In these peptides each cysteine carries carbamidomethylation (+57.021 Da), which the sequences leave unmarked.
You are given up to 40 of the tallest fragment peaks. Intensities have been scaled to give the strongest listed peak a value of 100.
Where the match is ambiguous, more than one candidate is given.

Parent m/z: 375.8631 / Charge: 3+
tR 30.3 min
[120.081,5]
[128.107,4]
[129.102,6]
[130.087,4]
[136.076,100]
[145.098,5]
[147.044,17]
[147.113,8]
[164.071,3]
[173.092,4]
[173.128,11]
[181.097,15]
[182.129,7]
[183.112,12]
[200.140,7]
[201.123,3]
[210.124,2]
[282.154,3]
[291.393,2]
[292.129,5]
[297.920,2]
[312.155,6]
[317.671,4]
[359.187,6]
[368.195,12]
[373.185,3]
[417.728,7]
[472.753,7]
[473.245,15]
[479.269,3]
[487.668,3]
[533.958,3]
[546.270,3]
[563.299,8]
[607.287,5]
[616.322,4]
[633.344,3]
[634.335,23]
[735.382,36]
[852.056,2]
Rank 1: YQVTAMREK
Probability correct: 0.99
Lower-ranked matches: none found
Formula: C48H80N14O15S
Monoisotopic mass: 1124.5648 Da
Precursor error: +2.3 ppm
Share of listed intensity explained: 76%
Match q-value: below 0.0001
Protein: Unconventional myosin-IXa-like isoform X1 (LOC113503375, A0A7E5WK61)
Species: Trichoplusia ni
Measured neutral mass: 1124.567 Da
Interpreted peaks: y1-H2O+ (129.102); y1-NH3+ (130.087); immonium Y (136.076); internal TA-CO (145.098); y1+ (147.113); internal TA (173.092); internal VT-CO (173.128); internal VT-H2O (183.112); internal VT (201.123); y4++ (282.154); b2+ (292.129); y5++ (317.671); y6-H2O++ (359.187); y6++ (368.195); b3-H2O+ (373.185); y7++ (417.728); y8-H2O++ (472.753); y8-NH3++ (473.245); y4-NH3+ (546.270); y4+ (563.299); y5-H2O+ (616.322); y5+ (634.335); y6+ (735.382)

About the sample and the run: Organism: Trichoplusia ni. Experimental condition: strain: High Five cells; material: purified recombinant human UBR4/KCMF1/CALM1 complex with copurified insect proteins; extract: HisTrap affinity and size-exclusion purification. Digestion: trypsin. Fragmentation by HCD; spectra measured on Orbitrap Exploris 480.